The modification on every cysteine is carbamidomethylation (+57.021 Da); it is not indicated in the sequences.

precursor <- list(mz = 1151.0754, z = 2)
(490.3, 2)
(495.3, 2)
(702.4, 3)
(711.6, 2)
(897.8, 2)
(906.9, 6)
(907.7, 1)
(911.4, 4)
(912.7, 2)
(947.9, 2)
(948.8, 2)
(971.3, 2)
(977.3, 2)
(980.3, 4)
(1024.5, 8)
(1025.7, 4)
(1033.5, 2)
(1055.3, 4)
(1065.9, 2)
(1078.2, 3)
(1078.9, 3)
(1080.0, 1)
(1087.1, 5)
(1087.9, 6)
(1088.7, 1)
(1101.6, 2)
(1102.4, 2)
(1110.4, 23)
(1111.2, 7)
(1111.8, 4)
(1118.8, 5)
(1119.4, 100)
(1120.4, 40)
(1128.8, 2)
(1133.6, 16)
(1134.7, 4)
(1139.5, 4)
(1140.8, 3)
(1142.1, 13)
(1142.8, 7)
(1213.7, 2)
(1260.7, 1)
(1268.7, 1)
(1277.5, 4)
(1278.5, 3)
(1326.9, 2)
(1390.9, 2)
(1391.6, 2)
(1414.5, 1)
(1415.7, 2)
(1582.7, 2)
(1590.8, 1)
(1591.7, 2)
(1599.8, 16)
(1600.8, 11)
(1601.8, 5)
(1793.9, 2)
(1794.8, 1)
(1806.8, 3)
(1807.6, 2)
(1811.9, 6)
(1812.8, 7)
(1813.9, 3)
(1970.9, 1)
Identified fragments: 495.3 -> y4 | 911.4 -> y8 | 1024.5 -> y9 +I | 1139.5 -> y10 +D | 1599.8 -> y14 | 1811.9 -> y16 +PD | 906.9 -> y16^2+ | 702.4 -> b7 | 1277.5 -> b12 | 1806.8 -> b17 | 1142.1 -> precursor-H2O^2+ | 1025.7 -> y9 isotope | 1278.5 -> b12 isotope | 1600.8 -> y14 isotope | 1807.6 -> b17 isotope | 1812.8 -> y16 isotope
Sequence: ATAVM[Oxidation]PDGQFKDISLSEYKGK
How sure: high
PTMs: oxidation on M5
Theoretical neutral mass: 2300.1358 Da
Bond coverage: 6 of 20
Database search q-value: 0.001
Protein: Peroxiredoxin-1 (Prdx1, P35700)
Protein's organism: Mus musculus
Precursor neutral mass: 2300.136 Da

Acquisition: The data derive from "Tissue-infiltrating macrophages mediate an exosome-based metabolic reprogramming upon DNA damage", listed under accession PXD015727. organism=Mus musculus. Conditions of this sample: run type: fraction series; material: bone marrow-derived macrophage conditioned medium; medium: serum-free medium; time: 24 hours culture; extract: SDS-PAGE gel slices, in-gel trypsin digest. Digest: trypsin. The data come from LTQ Orbitrap. Fragment tolerance: 0.5 m/z.